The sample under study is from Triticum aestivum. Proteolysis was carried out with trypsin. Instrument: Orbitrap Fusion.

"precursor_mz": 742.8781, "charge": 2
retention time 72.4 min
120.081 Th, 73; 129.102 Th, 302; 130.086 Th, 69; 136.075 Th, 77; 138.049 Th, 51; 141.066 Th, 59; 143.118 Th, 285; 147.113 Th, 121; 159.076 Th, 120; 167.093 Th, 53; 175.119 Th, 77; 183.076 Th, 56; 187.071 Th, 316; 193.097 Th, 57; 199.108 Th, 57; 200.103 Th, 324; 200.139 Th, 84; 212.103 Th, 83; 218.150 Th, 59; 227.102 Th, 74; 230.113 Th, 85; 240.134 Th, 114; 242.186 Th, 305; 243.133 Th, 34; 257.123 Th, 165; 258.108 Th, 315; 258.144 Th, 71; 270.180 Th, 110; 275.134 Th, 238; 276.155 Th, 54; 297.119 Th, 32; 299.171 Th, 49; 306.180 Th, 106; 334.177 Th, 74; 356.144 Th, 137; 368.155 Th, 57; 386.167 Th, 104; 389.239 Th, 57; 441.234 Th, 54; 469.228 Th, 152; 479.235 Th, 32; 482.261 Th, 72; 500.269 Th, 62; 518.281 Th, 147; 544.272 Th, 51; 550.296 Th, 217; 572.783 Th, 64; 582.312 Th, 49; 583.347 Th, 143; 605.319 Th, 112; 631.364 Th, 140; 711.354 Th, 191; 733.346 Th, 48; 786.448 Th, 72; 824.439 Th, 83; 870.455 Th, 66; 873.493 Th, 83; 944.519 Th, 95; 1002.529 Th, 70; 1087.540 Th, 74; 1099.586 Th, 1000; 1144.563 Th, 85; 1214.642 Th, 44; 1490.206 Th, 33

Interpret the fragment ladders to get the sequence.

The neutral mass is 1483.742 Da for the 2+ precursor at m/z 742.8781.

Stepping through the y ions from the C-terminus, beginning from water plus a proton (19.018):
y1 147.113: +128.095 = K
y2 276.155: +129.042 = E
y3 389.239: +113.084 = L/I
y4 518.281: +129.042 = E
y5 631.364: +113.083 = L/I
y7 873.493: +242.129 = a gap (could be E + L/I, or K + N, in either order)
y8 1002.529: +129.036 = E
y9 1099.586: +97.057 = P
The gap from the last y ion to the whole peptide (MH+) is 385.16, which corresponds to residues not identified by this step

b series, N-terminal residue first, counted from a proton (1.007):
b? 187.071: +186.064 = a gap (could be W, or A + D, or E + G, in either order)
b? 258.108: +71.037 = A
b? 386.167: +128.059 = Q

So far the sequence reads {186.064}AQPE{242.129}LELEK, with masses in place of the unread parts. L is written for L/I.

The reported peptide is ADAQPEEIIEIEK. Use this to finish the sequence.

186.064 = AD (calculated 186.064)
242.129 = EI (calculated 242.127)
Its calculated mass is 1483.741 Da, and the precursor gives 1483.742.

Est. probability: 99%
Fragment annotation: y9 = 1099.59, internal-AQ = 200.10, b2 = 187.07, b3 = 258.11, y1-H2O = 129.10, y9++ = 550.30, internal-PEEIIE = 711.35, internal-PEEI = 469.23, y4 = 518.28, y5 = 631.36, internal-PEE = 356.14, y1 = 147.11, a2 = 159.08, y10-H2O++ = 605.32, b4 = 386.17, a3 = 230.11, y7 = 873.49, internal-PE = 227.10, y2-H2O = 258.14, y8 = 1002.53, y1-NH3 = 130.09, y4-H2O = 500.27, y3 = 389.24, internal-PE-CO = 199.11, b4-H2O = 368.16, y2 = 276.16, internal-PEEII = 582.31, internal-EI = 243.13